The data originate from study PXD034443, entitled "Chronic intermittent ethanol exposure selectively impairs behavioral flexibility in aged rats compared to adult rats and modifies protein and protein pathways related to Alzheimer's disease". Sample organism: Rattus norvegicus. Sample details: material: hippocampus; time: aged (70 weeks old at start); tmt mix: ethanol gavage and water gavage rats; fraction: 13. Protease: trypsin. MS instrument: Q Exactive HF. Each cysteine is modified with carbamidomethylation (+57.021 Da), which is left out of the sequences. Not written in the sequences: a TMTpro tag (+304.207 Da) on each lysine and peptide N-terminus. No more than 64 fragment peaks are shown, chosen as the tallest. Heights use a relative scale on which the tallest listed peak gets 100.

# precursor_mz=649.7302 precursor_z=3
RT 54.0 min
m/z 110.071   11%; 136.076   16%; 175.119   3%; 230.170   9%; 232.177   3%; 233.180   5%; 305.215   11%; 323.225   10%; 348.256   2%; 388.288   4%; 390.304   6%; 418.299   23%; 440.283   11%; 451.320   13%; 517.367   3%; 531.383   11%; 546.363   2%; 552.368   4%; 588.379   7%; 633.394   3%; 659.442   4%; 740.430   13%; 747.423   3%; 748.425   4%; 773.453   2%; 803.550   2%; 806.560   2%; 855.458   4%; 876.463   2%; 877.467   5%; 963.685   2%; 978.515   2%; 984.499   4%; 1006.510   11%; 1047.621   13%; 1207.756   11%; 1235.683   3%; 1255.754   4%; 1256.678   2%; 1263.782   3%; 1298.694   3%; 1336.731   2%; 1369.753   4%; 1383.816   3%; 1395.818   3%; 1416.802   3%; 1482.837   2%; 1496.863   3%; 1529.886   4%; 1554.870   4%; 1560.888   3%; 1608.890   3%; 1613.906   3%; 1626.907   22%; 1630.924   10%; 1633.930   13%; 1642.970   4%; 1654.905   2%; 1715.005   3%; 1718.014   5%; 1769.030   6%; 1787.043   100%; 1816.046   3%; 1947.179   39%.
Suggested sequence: LLKEDGMTK 99%
Modified residues: only the fixed ones
Formula: C68[13C]21H154N14[15N]6O24S
Precursor mass error: -0.2 ppm
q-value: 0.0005
From protein: Zinc finger FYVE domain-containing protein (Zfyve9, A6JYW0)
Position in protein: 1326-1334
Species: Rattus norvegicus
Order taken from the database: G6-M7
Fragment matches:
  1947.179 precursor
  418.299 b1
  451.320 y1
  740.430 y4
  1207.756 b5
  531.383 b2
  305.215 whole tag
  390.304 a1
  1529.886 y8
  552.368 y2
  855.458 y5
  984.499 y6
  1416.802 y7
  1496.863 b8
  1395.818 b7
  963.685 b3